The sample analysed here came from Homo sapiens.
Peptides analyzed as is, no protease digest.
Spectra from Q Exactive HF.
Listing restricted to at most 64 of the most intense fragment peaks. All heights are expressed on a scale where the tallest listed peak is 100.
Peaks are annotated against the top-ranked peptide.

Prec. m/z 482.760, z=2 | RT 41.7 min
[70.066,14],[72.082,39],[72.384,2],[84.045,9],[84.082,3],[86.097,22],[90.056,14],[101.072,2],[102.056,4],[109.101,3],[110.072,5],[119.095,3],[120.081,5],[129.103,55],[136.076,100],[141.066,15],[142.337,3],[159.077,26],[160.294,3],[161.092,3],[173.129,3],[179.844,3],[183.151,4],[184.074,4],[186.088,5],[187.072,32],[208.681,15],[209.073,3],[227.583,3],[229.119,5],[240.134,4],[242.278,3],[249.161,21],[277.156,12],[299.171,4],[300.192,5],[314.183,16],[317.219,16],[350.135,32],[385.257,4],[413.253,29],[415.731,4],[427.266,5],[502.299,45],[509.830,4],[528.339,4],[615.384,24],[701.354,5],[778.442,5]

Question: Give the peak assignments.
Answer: {"y1 +A": 90.056, "y3 +KV": 317.219, "y5 +GQ": 502.299, "y6 +L": 615.384, "y7 +Y": 778.442, "b2 +GE": 187.072, "b3 +Y": 350.135, "y3-NH3": 300.192, "y4-H2O": 427.266, "a2": 159.077, "int(GQ)": 186.088, "int(YL-CO)": 249.161, "int(YL)": 277.156, "int(LGQ)": 299.171, "int(GQK)": 314.183, "int(GQKV)": 413.253, "imm. V": 72.082, "imm. E-H2O": 84.045, "imm. K-NH3": 84.082, "imm. L/I": 86.097, "imm. Q": 101.072, "imm. E": 102.056, "imm. Y": 136.076}

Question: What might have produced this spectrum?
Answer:
* GEYLGQKVA, 0.99